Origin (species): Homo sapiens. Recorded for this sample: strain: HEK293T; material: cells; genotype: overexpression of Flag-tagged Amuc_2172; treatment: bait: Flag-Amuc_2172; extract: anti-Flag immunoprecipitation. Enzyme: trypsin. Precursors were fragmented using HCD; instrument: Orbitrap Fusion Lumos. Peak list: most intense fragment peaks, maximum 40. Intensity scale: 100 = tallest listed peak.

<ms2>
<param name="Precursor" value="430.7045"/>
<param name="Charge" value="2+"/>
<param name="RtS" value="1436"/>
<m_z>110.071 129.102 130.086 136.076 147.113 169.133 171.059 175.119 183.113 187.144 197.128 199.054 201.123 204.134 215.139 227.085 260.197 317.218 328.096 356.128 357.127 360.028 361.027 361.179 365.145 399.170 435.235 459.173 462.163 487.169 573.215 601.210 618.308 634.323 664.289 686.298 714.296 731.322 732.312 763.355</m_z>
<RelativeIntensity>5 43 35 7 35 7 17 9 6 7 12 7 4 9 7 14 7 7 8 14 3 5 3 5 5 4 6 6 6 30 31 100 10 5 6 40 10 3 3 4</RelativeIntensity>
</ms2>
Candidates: unknown